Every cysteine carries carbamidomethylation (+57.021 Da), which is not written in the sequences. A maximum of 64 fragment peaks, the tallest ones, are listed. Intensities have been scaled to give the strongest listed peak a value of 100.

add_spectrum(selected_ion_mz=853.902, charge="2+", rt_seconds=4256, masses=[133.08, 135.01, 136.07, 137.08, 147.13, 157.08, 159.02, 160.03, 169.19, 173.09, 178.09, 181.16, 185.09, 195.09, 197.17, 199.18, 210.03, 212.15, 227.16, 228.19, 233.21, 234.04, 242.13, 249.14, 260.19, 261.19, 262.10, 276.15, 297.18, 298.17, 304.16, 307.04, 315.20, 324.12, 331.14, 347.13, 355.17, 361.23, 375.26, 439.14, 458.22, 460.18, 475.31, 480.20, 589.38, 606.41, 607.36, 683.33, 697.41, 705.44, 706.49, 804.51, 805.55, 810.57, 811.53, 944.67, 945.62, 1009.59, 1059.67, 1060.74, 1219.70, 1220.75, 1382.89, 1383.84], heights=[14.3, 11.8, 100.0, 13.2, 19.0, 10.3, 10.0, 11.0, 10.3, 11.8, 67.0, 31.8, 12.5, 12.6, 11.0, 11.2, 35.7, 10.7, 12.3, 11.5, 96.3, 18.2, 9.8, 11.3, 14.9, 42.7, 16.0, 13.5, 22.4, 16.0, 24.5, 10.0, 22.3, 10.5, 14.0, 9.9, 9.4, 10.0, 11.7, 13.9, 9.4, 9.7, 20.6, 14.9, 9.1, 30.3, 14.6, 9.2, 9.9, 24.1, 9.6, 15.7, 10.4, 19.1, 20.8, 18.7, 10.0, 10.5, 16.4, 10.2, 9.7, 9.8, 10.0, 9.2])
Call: FLYCDGM(ox)VVMNTLK, probability 99%
Modified residues: oxidation on M7; Formula: C75H119N17O22S3; Matched intensity: 37%; Bond coverage: 8 of 13; Measured neutral mass: 1705.789 Da
Ions assigned:
imm Y 136.07
y1 147.13
a2 233.21
y2-H2O 242.13
y2 260.19
b2 261.19
y3 361.23
y4 475.31
y5-NH3 589.38
y5 606.41
y5 iso1 607.36
y6 705.44
y6 iso1 706.49
y7 804.51
y7 iso1 805.55

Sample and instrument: The digestion used trypsin. Which fragmentation method? HCD. MS2 resolution: low (0.5 m/z tolerance).